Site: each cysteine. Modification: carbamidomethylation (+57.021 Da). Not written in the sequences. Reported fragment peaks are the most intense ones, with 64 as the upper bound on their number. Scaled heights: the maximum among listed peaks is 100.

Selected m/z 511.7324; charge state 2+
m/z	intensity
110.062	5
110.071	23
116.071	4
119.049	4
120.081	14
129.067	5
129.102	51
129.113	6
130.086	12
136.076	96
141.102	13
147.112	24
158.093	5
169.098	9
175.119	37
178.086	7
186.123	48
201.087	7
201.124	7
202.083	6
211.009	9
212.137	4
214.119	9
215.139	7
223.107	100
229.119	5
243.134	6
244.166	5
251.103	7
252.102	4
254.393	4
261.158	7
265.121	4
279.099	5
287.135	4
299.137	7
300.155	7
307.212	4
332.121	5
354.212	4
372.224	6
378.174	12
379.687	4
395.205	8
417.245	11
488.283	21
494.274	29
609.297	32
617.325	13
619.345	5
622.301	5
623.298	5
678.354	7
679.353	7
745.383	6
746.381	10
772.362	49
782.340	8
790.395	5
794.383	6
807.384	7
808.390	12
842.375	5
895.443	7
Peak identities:
- 175.119: y1 +R
- 395.205: y3 +YG
- 494.274: y4 +V
- 609.297: y5 +D
- 772.362: y6 +Y
- 251.103: b2 +SY
- 158.093: y1-17
- 378.174: y3-17
- 223.107: a2
- 279.099: int. YD
- 129.113: R immonium
- 136.076: Y immonium
Match: SYYDVYGR (98%)
Modifications: none; Formula: C47H63N11O15; Theoretical neutral mass: 1021.4505 Da; Mass error: -0.3 ppm; Intensity explained: 44%; Backbone bonds with an ion: 5 of 7; Order not fixed by the main ion series: S1-Y2, Y6-G7

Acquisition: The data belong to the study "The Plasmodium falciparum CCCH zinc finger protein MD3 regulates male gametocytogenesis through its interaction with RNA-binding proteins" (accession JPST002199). Recorded for this sample: organism: Plasmodium falciparum. For digestion, trypsin was used. Fragmented by HCD.